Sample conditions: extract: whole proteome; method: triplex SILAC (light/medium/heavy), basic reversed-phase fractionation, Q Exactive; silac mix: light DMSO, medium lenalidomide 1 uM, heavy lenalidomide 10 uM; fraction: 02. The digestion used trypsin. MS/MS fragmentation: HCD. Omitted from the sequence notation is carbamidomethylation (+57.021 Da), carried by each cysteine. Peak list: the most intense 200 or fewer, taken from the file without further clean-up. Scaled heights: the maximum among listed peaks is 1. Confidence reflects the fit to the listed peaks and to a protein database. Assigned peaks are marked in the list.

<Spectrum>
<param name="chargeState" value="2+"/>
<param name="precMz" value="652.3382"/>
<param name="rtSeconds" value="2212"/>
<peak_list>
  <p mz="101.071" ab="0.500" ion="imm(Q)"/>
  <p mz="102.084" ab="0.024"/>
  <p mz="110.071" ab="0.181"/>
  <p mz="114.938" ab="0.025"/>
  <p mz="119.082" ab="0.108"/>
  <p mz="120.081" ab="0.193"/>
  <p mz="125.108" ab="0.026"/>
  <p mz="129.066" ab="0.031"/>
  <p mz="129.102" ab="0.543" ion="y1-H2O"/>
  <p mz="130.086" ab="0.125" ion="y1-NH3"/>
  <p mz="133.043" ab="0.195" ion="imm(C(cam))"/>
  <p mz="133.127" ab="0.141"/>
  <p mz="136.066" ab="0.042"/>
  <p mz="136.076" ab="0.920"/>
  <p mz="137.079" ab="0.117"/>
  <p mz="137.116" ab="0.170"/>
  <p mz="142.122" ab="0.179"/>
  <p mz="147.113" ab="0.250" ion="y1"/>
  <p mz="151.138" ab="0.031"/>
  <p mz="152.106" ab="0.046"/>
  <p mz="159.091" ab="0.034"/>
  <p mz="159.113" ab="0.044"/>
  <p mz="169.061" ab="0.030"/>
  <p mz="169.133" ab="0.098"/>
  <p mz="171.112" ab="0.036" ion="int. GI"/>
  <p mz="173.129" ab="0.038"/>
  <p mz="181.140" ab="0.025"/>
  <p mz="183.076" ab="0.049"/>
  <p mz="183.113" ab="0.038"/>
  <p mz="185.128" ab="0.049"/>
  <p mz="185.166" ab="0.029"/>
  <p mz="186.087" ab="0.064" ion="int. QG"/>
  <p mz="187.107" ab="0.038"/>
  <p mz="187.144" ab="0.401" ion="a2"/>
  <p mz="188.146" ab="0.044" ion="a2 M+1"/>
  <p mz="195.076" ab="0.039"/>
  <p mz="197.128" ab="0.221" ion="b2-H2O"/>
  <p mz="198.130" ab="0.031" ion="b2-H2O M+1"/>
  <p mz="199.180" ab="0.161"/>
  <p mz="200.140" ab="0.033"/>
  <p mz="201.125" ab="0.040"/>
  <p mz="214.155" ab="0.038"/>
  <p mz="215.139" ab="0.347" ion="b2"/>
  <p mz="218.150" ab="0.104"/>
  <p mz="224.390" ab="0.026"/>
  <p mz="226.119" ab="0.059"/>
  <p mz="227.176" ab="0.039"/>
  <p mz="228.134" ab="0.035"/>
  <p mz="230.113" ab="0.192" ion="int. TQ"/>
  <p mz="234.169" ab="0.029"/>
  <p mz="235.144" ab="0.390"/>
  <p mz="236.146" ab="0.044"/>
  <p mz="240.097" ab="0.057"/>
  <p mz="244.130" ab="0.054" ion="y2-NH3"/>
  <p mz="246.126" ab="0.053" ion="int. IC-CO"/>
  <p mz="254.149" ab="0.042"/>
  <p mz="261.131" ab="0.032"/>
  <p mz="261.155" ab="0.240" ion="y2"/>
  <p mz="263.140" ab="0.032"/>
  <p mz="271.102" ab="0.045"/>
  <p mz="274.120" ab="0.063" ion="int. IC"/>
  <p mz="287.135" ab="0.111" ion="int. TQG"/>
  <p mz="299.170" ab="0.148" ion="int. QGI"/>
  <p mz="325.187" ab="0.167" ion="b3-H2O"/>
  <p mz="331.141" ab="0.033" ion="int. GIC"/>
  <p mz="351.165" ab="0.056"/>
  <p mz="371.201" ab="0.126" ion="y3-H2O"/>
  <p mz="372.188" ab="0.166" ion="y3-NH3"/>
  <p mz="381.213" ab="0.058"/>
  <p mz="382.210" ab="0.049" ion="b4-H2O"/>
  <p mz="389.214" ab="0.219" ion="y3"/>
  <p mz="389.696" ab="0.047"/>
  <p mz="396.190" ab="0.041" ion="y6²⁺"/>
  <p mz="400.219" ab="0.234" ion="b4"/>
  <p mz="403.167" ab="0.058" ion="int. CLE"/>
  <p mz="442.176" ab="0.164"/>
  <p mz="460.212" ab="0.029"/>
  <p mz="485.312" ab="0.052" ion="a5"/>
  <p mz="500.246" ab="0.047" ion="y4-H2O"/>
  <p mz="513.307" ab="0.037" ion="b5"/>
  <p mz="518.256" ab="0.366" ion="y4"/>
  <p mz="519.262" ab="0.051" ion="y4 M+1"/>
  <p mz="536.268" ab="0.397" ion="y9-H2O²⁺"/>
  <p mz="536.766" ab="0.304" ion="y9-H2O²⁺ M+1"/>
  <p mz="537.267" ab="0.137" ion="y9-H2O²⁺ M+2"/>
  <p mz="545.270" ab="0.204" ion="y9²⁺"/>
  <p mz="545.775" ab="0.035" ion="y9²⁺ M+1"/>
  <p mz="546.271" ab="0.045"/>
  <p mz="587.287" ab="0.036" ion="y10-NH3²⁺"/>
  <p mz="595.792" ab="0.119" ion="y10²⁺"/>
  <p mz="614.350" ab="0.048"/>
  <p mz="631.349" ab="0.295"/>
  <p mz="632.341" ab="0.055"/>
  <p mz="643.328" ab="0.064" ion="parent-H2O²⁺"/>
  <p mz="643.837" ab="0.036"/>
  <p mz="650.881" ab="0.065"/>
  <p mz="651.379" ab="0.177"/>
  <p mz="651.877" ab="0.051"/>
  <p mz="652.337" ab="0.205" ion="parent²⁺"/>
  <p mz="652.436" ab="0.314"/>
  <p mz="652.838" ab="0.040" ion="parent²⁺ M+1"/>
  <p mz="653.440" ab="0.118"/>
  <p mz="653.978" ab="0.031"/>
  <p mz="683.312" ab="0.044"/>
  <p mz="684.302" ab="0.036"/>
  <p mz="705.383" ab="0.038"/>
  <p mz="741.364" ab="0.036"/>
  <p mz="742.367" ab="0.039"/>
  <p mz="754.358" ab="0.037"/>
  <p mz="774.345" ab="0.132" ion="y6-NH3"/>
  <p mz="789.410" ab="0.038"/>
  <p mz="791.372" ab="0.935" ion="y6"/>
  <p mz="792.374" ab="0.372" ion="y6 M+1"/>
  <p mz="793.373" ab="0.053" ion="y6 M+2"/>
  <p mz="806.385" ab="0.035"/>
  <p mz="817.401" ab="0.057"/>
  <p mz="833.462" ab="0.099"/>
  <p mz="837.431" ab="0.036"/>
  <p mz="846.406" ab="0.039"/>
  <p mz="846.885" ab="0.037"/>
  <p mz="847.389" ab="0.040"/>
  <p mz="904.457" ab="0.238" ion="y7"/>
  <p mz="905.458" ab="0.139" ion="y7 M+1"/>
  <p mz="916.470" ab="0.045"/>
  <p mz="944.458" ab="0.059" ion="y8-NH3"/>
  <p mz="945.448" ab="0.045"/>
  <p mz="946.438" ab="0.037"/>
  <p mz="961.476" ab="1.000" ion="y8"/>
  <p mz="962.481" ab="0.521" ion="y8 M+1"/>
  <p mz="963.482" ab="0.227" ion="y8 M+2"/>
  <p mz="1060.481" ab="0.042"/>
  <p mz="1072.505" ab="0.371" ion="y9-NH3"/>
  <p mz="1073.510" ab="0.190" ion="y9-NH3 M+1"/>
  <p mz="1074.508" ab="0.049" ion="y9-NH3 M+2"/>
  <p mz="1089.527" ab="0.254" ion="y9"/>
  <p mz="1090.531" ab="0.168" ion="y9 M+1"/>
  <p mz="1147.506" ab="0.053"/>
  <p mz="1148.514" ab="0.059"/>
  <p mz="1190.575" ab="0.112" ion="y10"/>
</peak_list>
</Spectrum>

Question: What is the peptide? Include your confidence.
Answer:
1. LTQGICLEQNK, 0.99

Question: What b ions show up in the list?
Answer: b2, b4 and b5.

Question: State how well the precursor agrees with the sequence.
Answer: The expected m/z is 652.3374, making the error +1.3 ppm.

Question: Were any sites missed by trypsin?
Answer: No site was missed.